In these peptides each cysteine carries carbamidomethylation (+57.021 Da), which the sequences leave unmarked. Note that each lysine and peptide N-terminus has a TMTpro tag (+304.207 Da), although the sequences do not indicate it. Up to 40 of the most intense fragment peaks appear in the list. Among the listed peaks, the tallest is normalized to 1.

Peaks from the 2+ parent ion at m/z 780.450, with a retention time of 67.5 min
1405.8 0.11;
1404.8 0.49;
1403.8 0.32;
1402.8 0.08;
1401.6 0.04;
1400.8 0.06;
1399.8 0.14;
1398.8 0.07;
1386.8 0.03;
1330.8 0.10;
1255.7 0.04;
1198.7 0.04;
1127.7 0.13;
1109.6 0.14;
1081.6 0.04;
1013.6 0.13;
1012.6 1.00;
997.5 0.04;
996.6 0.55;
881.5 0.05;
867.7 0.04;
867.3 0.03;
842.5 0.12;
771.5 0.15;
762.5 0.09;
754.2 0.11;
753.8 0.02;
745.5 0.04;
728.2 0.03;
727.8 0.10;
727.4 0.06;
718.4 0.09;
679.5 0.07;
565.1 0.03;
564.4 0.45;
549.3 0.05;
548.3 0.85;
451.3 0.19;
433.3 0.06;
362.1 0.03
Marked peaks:
* 1012.6 = y6
* 548.3 = b3
* 996.6 = b7
* 564.4 = y2
* 451.3 = y1
* 771.5 = p-H2O(2+)
* 1109.6 = b8
* 1013.6 = y6 M+1
* 1127.7 = y7
* 842.5 = y4
* 718.4 = b5
* 679.5 = y3
* 549.3 = b3 M+1
* 881.5 = b6
* 1081.6 = a8
* 1198.7 = y8
* 997.5 = b7 M+1
* 362.1 = b1
Ranking: {"GAN[Deamidated]GIYDIK": "firm"}
Theoretical neutral mass: 1558.8852 Da; Intensity explained: 66%; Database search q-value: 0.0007; Protein's organism: Streptomyces formicae; Neutral mass: 1558.885 Da; Residues the ladder does not order: G4-I5

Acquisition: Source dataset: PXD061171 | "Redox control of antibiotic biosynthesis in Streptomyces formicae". The sample was sourced from Streptomyces formicae. Experimental condition: material: whole-cell biomass; medium: SFM agar; time: 5 days growth. Protein cleavage by trypsin. Instrument: Orbitrap Eclipse (fragmentation by CID). Fragment tolerance: 0.5 m/z.